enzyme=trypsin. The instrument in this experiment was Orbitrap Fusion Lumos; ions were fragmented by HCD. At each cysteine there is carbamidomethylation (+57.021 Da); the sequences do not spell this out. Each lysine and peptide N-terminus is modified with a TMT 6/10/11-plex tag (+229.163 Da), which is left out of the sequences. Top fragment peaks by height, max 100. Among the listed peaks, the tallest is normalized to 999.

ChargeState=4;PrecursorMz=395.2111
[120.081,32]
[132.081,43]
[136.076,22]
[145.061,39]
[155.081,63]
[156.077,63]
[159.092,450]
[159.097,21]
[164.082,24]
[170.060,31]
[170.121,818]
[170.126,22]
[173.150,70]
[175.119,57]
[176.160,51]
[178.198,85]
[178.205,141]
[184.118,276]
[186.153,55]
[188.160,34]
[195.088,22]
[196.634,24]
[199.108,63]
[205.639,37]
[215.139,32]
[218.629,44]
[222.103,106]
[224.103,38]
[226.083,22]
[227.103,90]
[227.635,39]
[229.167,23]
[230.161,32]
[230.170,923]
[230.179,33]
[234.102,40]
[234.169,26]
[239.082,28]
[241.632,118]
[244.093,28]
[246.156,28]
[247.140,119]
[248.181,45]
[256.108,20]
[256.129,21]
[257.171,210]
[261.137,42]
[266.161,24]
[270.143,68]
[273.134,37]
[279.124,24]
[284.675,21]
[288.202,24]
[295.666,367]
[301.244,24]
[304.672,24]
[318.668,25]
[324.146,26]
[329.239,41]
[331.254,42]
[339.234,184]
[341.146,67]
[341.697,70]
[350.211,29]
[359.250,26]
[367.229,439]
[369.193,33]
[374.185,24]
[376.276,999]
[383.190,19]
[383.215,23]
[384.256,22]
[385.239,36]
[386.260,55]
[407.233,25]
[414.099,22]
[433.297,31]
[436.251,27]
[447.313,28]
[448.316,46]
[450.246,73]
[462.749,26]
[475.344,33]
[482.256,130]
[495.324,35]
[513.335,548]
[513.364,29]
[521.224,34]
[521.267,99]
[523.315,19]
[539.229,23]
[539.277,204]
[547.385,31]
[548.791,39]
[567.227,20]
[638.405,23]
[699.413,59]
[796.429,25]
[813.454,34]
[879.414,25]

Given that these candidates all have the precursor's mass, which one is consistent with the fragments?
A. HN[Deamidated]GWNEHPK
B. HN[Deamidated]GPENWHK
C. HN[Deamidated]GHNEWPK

Answer: B
Totals of matched b and y ions: 8 for A, 17 for B and 8 for C.

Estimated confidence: firm
Matched peaks: 155.081 (int. GP), 159.092 (imm W), 184.118 (b1^2+), 199.108 (int. PE-28), 226.083 (int. EN-18), 227.103 (int. PE), 230.170 (intact tag), 241.632 (b2^2+), 244.093 (int. EN), 257.171 (y2^2+), 261.137 (b3-18^2+), 270.143 (b3^2+), 318.668 (b4^2+), 324.146 (int. WH), 339.234 (a1), 341.146 (int. PEN), 341.697 (y3-17^2+), 350.211 (y3^2+), 359.250 (y1-17), 367.229 (b1), 374.185 (b5-18^2+), 376.276 (y1), 383.190 (b5^2+), 407.233 (y4^2+), 462.749 (y5-18^2+), 482.256 (b2), 495.324 (y2-18), 513.335 (y2), 521.267 (b3-18), 539.277 (b3), 548.791 (y7^2+), 567.227 (int. ENWH), 699.413 (y3), 796.429 (y4-17), 813.454 (y4), 879.414 (b6)